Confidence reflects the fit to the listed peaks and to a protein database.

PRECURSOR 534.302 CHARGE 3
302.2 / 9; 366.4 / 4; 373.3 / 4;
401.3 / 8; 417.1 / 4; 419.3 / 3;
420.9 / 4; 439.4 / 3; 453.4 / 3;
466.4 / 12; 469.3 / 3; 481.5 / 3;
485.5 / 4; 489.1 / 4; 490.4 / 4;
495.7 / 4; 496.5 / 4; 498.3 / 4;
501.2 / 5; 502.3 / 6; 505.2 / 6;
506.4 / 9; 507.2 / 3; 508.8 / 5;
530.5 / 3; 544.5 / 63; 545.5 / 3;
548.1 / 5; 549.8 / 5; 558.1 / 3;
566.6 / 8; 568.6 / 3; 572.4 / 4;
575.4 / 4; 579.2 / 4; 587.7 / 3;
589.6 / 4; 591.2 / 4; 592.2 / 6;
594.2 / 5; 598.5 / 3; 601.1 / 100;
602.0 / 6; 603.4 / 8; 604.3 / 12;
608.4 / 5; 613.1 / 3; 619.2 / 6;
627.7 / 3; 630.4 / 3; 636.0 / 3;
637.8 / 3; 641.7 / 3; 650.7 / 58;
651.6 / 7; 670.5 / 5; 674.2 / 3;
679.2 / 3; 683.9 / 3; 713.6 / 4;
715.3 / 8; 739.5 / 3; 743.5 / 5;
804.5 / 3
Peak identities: b3 302.2, b4 401.3, y8 2+ 466.4, y10 2+ 544.5, y11 2+ 601.1, y5 603.4, y12 2+ 650.7, b7 670.5, y13 2+ 715.3
Candidates:
* DGEVLGVVTKTDVLR | very high
PTMs: none | Cleavages seen: 6 of 14 | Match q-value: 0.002 | Observed mass: 1599.884 Da | Stretches of unproven order: D1-G2, G6-V7, V8-K10, T11-R15

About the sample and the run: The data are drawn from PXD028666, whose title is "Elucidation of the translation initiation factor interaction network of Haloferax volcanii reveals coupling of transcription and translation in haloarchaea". The sample was prepared from Haloferax volcanii. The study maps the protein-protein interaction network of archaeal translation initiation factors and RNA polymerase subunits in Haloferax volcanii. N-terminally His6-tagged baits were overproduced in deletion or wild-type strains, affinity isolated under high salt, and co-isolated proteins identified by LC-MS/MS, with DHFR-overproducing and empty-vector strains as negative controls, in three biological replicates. The sample: material: cytoplasmic extract, nickel affinity eluate; extract: His6-tag co-affinity isolation, tryptic digest. Digest: trypsin. MS2 spectra: CID, acquired on LTQ Orbitrap Velos. The fragment scans are low resolution (about ±0.5 m/z).